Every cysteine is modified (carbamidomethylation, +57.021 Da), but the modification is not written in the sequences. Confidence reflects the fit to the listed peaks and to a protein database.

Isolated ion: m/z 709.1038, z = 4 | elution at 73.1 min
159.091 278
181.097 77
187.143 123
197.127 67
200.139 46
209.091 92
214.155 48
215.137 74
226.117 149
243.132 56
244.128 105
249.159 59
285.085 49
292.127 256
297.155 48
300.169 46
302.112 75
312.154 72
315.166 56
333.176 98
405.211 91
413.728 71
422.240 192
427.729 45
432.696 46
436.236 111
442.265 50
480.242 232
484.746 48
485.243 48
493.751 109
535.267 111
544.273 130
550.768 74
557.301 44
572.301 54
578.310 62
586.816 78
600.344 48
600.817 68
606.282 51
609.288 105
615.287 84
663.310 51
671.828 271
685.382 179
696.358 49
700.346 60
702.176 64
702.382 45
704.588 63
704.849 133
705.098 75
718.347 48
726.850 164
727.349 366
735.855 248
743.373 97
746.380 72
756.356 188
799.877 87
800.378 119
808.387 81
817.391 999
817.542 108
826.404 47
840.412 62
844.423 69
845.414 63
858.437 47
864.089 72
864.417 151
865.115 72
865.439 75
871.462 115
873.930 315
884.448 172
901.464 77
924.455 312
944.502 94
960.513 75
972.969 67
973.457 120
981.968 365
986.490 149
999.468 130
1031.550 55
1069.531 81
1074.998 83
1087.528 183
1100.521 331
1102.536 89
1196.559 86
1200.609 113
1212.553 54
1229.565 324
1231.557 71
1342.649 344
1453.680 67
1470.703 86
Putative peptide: DKAKELWDTLYQLETDKFEFGEK 99%
Elemental formula: C130H193N29O42
Monoisotopic mass: 2832.3858 Da
Precursor mass error: +0.1 ppm
Explained intensity: 79%
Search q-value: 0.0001
Protein: Troponin T, fast skeletal muscle (Tnnt3, Q9QZ47)
Taxon: Mus musculus
Labelled peaks: {"159.091": "W immonium", "187.143": "TL-CO internal", "197.127": "TL-H2O internal", "200.139": "KA internal", "215.137": "TL internal", "226.117": "b2-H2O", "243.132": "EL internal", "244.128": "b2", "292.127": "YQ internal", "297.155": "b3-H2O", "300.169": "LW internal", "302.112": "WD internal", "315.166": "b3", "333.176": "y3", "405.211": "LYQ internal", "427.729": "b7-NH3^2+", "436.236": "b7^2+", "442.265": "AKEL internal", "480.242": "y4", "484.746": "b8-H2O^2+", "485.243": "b8-NH3^2+", "493.751": "b8^2+", "535.267": "b9-H2O^2+", "544.273": "b9^2+", "550.768": "y9^2+", "572.301": "b5", "600.817": "b10^2+", "606.282": "y10-H2O^2+", "609.288": "y5", "615.287": "y10^2+", "663.310": "y11-NH3^2+", "671.828": "y11^2+", "685.382": "b6", "704.849": "prec-NH3^4+", "705.098": "prec-NH3^4+ iso1", "726.850": "y12-H2O^2+", "727.349": "y12-NH3^2+", "735.855": "y12^2+", "746.380": "b12^2+", "756.356": "y6", "808.387": "y13-H2O^2+", "817.391": "y13^2+", "840.412": "y20^3+", "858.437": "b14-H2O^2+", "864.089": "y21^3+", "864.417": "y21^3+ iso1", "871.462": "b7", "873.930": "y14^2+", "884.448": "y7", "924.455": "y15^2+", "972.969": "y16-H2O^2+", "973.457": "y16-NH3^2+", "981.968": "y16^2+", "986.490": "b8", "999.468": "y8", "1069.531": "b9-H2O", "1074.998": "y17^2+", "1087.528": "b9", "1100.521": "y9", "1200.609": "b10", "1212.553": "y10-NH3", "1229.565": "y10", "1342.649": "y11", "1453.680": "y12-NH3", "1470.703": "y12"}

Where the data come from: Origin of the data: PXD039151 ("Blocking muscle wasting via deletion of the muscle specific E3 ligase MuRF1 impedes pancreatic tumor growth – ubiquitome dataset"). Biological source: Mus musculus. Sample conditions: material: tibialis anterior muscle (pooled); extract: diGly (K-ε-GG) ubiquitin remnant peptide enrichment. The sample was digested using trypsin. Data were collected with HCD fragmentation on Orbitrap Fusion Lumos.